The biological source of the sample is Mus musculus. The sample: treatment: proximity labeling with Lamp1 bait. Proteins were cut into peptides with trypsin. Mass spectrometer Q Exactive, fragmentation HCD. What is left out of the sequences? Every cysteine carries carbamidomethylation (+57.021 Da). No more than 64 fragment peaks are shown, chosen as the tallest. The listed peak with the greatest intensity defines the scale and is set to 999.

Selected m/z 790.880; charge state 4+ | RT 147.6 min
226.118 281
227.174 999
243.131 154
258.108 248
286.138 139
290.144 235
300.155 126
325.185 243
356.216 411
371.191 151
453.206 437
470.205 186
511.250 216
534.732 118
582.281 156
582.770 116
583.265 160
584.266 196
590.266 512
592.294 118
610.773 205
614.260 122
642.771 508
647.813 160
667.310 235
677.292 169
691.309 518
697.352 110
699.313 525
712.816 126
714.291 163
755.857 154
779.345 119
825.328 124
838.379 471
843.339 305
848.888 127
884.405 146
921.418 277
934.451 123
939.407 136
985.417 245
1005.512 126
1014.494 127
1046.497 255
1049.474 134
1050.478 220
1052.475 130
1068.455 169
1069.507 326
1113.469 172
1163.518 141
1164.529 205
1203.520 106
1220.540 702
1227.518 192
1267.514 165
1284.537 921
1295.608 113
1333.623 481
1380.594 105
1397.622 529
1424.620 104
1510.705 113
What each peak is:
  290.14 y2 +DR
  453.21 y3 +Y
  590.27 y4 +H
  691.31 y5 +T
  838.38 y6 +F
  985.42 y7 +M(+15.99)
  1113.47 y8 +Q
  1227.52 y9 +N
  614.26 y9++
  1284.54 y10 +G
  642.77 y10++
  1397.62 y11 +L
  699.31 y11++
  1510.71 y12 +I
  755.86 y12++
  848.89 y14++ +DA
  884.41 y15++ +A
  1046.50 y18++ +PQV
  227.17 b2 +LL
  356.22 b3 +E
  1069.51 b9
  647.81 b11++ +PQ
  697.35 b12++ +V
  921.42 y7-CH4SO
  1049.47 y8-CH4SO
  1163.52 y9-CH4SO
  1220.54 y10-CH4SO
  1267.51 y10-NH3
  610.77 y10-CH4SO++
  1333.62 y11-CH4SO
  1380.59 y11-NH3
  667.31 y11-CH4SO++
  1014.49 y18-CH4SO++
  584.27 b5-NH3
  1005.51 b9-CH4SO
  1052.48 b9-NH3
  226.12 internal-PQ
  243.13 internal-LE
  258.11 internal-ADA
  286.14 internal-VAD
  300.16 internal-DAI
  325.19 internal-PQV
  371.19 internal-ADAI
  511.25 internal-PQVAD
  582.28 internal-PQVADA
Matches:
- LLEMNLM(+15.99)HAPQVADAILGNQM(+15.99)FTHYDR [85%]
- LLEM(+15.99)NLMHAPQVADAILGNQM(+15.99)FTHYDR [10%]
The doubt is over which residue is modified.
Modifications: oxidation on M7 and oxidation on M21
Monoisotopic mass: 3159.4940 Da
Bonds covered: 17 of 26
Neutral mass: 3159.491 Da